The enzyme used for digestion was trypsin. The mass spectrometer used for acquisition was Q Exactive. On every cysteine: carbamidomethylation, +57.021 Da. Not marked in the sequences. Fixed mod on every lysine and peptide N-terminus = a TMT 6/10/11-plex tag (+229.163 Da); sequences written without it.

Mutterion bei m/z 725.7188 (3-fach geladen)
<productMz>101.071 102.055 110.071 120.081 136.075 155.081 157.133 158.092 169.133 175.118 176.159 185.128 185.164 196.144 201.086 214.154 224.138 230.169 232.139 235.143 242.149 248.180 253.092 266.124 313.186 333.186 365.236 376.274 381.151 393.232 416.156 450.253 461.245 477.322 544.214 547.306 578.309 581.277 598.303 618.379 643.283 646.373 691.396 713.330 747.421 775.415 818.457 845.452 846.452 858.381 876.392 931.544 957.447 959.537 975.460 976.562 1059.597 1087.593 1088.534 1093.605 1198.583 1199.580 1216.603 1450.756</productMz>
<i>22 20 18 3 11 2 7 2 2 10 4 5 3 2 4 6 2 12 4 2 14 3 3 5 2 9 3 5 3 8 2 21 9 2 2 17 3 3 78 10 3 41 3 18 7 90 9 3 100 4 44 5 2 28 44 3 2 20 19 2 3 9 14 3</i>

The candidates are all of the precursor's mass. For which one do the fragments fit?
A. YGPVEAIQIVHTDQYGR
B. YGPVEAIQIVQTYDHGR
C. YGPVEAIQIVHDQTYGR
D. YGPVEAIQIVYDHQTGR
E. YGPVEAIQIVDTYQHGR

D, which is YGPVEAIQIVYDHQTGR.

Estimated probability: 0.99
Assignments:
* 101.071 = Q immonium
* 102.055 = E immonium
* 110.071 = H immonium
* 136.075 = Y immonium
* 155.081 = internal GP
* 157.133 = internal AI-CO
* 158.092 = y1-NH3
* 175.118 = y1
* 185.128 = internal AI
* 201.086 = internal EA
* 214.154 = internal IQ-CO
* 230.169 = intact tag
* 232.139 = y2
* 242.149 = internal IQ
* 253.092 = internal DH
* 266.124 = internal HQ
* 313.186 = internal AIQ
* 333.186 = y3
* 365.236 = a1
* 381.151 = internal DHQ
* 393.232 = b1
* 416.156 = internal YDH
* 450.253 = b2
* 461.245 = y4
* 544.214 = internal YDHQ
* 547.306 = b3
* 581.277 = y5-NH3
* 598.303 = y5
* 618.379 = a4
* 646.373 = b4
* 713.330 = y6
* 747.421 = a5
* 775.415 = b5
* 818.457 = a6
* 846.452 = b6
* 858.381 = y7-H2O
* 876.392 = y7
* 931.544 = a7
* 957.447 = y8-H2O
* 959.537 = b7
* 975.460 = y8
* 1059.597 = a8
* 1087.593 = b8
* 1088.534 = y9
* 1198.583 = y10-H2O
* 1199.580 = y10-NH3
* 1216.603 = y10